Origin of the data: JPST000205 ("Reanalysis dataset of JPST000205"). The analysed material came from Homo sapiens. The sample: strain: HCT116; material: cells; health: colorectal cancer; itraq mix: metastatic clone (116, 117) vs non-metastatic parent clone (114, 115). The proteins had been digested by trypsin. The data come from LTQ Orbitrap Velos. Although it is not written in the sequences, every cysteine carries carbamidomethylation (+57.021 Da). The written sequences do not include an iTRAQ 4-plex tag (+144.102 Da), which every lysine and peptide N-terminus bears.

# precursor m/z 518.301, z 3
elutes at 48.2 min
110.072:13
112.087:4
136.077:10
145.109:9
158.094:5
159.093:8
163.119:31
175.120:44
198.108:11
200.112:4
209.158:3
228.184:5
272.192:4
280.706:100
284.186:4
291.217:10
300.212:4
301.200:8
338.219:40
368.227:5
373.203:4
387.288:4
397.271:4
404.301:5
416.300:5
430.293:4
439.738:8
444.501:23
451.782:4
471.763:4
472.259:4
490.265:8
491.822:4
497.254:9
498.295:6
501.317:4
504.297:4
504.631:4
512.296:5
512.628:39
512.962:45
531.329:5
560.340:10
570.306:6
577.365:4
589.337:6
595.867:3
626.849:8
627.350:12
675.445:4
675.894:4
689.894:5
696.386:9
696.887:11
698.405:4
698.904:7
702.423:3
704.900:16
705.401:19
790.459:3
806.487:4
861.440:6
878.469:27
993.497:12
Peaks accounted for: 175.120 y1; 280.706 y3 2+; 338.219 y4 2+; 790.459 y5; 570.306 y7 2+; 626.849 y8 2+; 577.365 b3; 878.469 b5; 439.738 b5 2+; 993.497 b6; 497.254 b6 2+; 689.894 b8 2+; 158.094 y1-NH3; 430.293 y2-NH3; 272.192 y3-NH3 2+; 397.271 b2-NH3; 560.340 b3-NH3; 861.440 b5-NH3; 512.296 prec-H2O 3+; 512.628 prec-NH3 3+; 501.317 internal DLK; 112.087 R-NH3 immonium; 136.077 Y immonium; 159.093 W immonium; 145.109 whole tag; 512.962 prec-NH3 3+ isotope; 627.350 y8 2+ isotope
Match: RLYWDDLKR
Confidence: almost certain
PTMs: only the fixed ones
Chemical formula: C66[13C]6H113N19[15N]2O17
Share of listed intensity explained: 61%
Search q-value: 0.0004
Protein's organism: Homo sapiens